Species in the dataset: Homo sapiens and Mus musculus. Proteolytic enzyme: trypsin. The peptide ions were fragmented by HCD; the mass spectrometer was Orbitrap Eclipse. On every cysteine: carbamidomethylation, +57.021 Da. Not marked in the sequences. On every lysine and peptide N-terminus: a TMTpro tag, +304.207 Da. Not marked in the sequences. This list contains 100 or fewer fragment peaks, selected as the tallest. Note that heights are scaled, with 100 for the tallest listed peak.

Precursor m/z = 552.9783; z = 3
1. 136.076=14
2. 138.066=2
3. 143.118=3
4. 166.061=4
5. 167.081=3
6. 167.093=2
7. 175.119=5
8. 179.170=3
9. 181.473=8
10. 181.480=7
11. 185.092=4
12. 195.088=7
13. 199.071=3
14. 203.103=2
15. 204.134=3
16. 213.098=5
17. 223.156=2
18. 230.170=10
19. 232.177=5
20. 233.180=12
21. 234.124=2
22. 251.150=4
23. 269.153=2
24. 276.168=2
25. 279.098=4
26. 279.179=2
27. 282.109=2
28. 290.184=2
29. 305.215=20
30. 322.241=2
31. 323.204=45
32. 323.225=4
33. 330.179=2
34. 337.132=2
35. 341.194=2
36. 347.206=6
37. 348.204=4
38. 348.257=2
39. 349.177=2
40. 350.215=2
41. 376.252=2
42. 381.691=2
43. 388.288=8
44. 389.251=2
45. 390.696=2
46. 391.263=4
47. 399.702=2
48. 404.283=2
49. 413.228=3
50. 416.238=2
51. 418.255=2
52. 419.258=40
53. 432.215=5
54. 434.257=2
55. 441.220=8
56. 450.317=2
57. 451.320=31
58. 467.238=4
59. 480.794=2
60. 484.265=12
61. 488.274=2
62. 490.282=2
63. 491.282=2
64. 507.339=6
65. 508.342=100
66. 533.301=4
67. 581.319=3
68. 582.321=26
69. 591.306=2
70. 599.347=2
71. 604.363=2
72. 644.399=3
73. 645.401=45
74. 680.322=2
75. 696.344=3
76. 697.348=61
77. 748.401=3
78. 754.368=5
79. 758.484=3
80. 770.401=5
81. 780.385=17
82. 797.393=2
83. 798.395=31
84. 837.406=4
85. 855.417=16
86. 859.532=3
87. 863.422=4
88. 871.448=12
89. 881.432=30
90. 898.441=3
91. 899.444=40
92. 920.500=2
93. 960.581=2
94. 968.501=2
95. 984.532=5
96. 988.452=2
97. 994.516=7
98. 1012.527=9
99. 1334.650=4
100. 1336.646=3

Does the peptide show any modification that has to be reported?
The answer is no.

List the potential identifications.
NYDTTIHGK - 99%

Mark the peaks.
136.076 = Imm-Y | 167.093 = HG-CO internal | 185.092 = TT-H2O internal | 195.088 = HG internal | 203.103 = TT internal | 223.156 = IH-CO internal | 251.150 = IH internal | 279.098 = YD internal | 305.215 = cleaved tag | 323.204 = y3++ | 391.263 = a1 | 419.258 = b1 | 451.320 = y1 | 480.794 = y6++ | 508.342 = y2 | 582.321 = b2 | 645.401 = y3 | 680.322 = b3-NH3 | 697.348 = b3 | 758.484 = y4 | 770.401 = a4 | 780.385 = b4-H2O | 798.395 = b4 | 859.532 = y5 | 871.448 = a5 | 881.432 = b5-H2O | 899.444 = b5 | 960.581 = y6 | 984.532 = a6 | 994.516 = b6-H2O | 1012.527 = b6

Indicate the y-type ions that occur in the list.
y1, y2, y3, y4, y5 and y6.